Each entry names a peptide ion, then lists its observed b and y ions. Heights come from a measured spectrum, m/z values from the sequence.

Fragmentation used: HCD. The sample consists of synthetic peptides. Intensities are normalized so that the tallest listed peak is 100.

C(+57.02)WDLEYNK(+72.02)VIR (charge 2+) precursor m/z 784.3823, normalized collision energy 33
175.1190 100 y1
288.2030 17 y2
387.2714 8 y3
587.3875 9 y4
701.4304 10 y5
864.4938 33 y6
993.5364 32 y7
1106.6205 25 y8
1221.6473 23 y9

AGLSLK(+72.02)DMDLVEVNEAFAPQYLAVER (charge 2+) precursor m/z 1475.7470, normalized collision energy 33
175.1190 14 y1
242.1499 3 b3
304.1616 9 y2
329.1819 9 b4
403.2299 8 y3
442.2660 8 b5
474.2671 18 y4
587.3511 10 y5
642.3821 8 b6
750.4145 10 y6
757.4091 8 b7
878.4730 3 y7
888.4495 4 b8
975.5258 100 y8
1003.4765 16 b9
1046.5629 44 y9
1116.5605 7 b10
1193.6313 24 y10
1215.6289 3 b11
1264.6685 26 y11
1344.6715 2 b12
1393.7111 12 y12
1507.7540 35 y13
1606.8224 22 y14
1735.8650 30 y15
1834.9333 13 y16
1948.0175 4 y17

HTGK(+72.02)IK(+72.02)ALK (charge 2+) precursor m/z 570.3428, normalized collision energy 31
147.1128 79 y1
239.1139 100 b2
248.6293 1 b4++
260.1969 39 y2
266.1787 1 y4++
296.1353 3 b3
322.7207 1 y5++
331.2340 31 y3
405.2294 30 b6++
422.7787 1 y6++
440.7480 14 b7++
451.2895 1 y7++
496.2514 13 b4
497.2900 1 b8++
501.8133 5 y8++
531.3501 27 y4
609.3355 21 b5
644.4341 18 y5
809.4516 17 b6
844.5502 5 y6
880.4887 44 b7
901.5717 80 y7
993.5728 14 b8
1002.6194 72 y8

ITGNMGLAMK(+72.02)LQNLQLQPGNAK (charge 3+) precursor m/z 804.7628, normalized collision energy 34
147.1128 21 y1
215.1390 19 b2
218.1499 10 y2
332.1928 7 y3
386.2034 5 b4
389.2143 8 y4
486.2671 100 y5
614.3256 6 y6
687.3494 7 b7
727.4097 17 y7
855.4683 15 y8
968.5524 12 y9
1082.5953 8 y10
1089.5431 5 b10

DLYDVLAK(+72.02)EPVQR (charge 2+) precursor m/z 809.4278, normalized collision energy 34
175.1190 87 y1
229.1183 61 b2
303.1775 14 y2
499.2987 76 y4
507.2086 21 b4
628.3413 31 y5
828.4574 71 y6
899.4945 100 y7
1012.5786 96 y8
1111.6470 22 y9
1226.6740 33 y10

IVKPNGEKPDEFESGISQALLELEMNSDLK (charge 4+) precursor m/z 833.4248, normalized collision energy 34
147.1128 47 y1
213.1598 19 b2
260.1969 32 y2
375.2238 8 y3
462.2558 23 y4
576.2988 43 y5
707.3392 73 y6
738.4145 11 b7
836.3818 85 y7
914.4598 12 b17++
949.4659 100 y8
1062.5302 10 y19++
1078.5085 98 y9
1127.0514 11 y20++
1191.5925 70 y10
1191.6130 70 b22++
1304.6766 21 y11

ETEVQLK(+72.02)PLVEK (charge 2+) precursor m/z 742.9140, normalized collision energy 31
147.1128 27 y1
231.0975 19 b2
276.1554 19 y2
360.1401 33 b3
375.2238 6 y3
450.7373 2 b7++
459.2086 9 b4
513.8134 7 y8++
585.3607 100 y5
700.3512 20 b6
785.4767 19 y6
898.5608 28 y7
900.4673 2 b7
1026.6194 28 y8
1125.6877 5 y9
1254.7303 2 y10

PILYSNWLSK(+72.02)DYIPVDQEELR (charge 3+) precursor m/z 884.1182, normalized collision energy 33
175.1190 9 y1
211.1441 7 b2
288.2030 7 y2
324.2282 5 b3
417.2456 2 y3
487.2915 3 b4
493.2511 14 y8++
546.2882 2 y4
574.3235 2 b5
674.3468 12 y5
688.3665 3 b6
789.3737 14 y6
832.4123 8 y13++
833.4298 2 b13++
874.4457 8 b7
888.4421 6 y7
985.4949 100 y8
987.5298 9 b8
1074.5619 4 b9
1098.5790 8 y9
1261.6423 3 y10
1376.6692 3 y11
1389.7048 9 b11
1663.8174 1 y13

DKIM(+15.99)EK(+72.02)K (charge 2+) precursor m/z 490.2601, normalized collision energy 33
147.1128 51 y1
244.1292 91 b2
312.1571 8 y4++
347.2289 53 y2
357.2133 18 b3
476.2715 26 y3
504.2487 3 b4
623.3069 66 y4
633.2913 3 b5
736.3909 100 y5

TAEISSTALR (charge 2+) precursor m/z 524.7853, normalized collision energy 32
173.0921 77 b2
175.1190 17 y1
274.1635 1 y5++
288.2030 4 y2
302.1347 47 b3
317.6796 2 y6++
359.2401 7 y3
374.2216 2 y7++
415.2187 3 b4
460.2878 12 y4
474.2614 1 y9++
547.3198 28 y5
634.3519 100 y6
747.4359 48 y7
761.3676 2 b8
876.4785 48 y8
947.5156 6 y9

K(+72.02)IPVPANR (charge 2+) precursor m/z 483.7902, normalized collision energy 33
175.1190 5 y1
229.1295 4 y4++
289.1619 1 y2
314.2074 5 b2
327.1901 2 y6++
360.1990 1 y3
411.2602 1 b3
457.2518 27 y4
556.3202 2 y5
653.3729 100 y6
766.4570 1 y7

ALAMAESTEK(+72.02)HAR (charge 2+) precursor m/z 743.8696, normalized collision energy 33
175.1190 18 y1
185.1284 63 b2
246.1561 11 y2
256.1656 72 b3
383.2150 13 y3
387.2061 9 b4
450.7303 8 y7++
515.2516 5 y8++
550.7702 14 y9++
583.3311 19 y4
616.2904 14 y10++
651.8090 11 y11++
708.3510 4 y12++
712.3737 15 y5
813.4213 23 y6
900.4534 67 y7
904.4081 4 b9
1029.4960 64 y8
1100.5331 100 y9
1231.5736 37 y10
1302.6107 35 y11

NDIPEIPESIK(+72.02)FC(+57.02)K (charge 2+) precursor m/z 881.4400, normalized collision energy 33
147.1128 22 y1
230.0771 100 b2
343.1612 59 b3
440.2140 3 b4
569.2566 11 b5